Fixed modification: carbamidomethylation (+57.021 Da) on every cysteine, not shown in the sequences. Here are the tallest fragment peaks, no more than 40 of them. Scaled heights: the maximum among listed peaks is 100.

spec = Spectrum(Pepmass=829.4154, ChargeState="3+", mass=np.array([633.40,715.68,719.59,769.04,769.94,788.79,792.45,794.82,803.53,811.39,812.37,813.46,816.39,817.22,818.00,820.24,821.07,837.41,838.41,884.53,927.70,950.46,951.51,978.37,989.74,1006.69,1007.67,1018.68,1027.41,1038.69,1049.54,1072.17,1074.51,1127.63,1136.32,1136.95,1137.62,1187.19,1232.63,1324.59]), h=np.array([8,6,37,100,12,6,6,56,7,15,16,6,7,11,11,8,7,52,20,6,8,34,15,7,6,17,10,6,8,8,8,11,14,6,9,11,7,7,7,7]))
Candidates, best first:
1. TAVVFDPSNTYELVLPDDVTYK - 90%
Mods: none; Chemical formula: C114H172N24O38; Precursor error: -0.8 ppm; Share of listed intensity explained: 50%; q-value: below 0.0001; Measured neutral mass: 2485.224 Da
Annotation: 633.40 b6, 719.59 b13^2+, 769.04 b14^2+, 816.39 b15-H2O^2+, 837.41 y7, 838.41 y7 isotope, 927.70 y16^2+, 950.46 y8, 951.51 y8 isotope, 1038.69 b19^2+, 1049.54 y9, 1324.59 b12

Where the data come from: Source organism: Magallana gigas. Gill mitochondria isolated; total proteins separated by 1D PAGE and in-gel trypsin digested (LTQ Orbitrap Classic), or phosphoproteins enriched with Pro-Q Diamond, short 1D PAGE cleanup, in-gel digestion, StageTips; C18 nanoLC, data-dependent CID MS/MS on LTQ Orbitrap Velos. Conditions of this sample: material: gill mitochondria; extract: phosphoprotein-enriched mitochondrial proteins. For digestion, trypsin was used. Expect fragment mass errors of up to 0.5 m/z.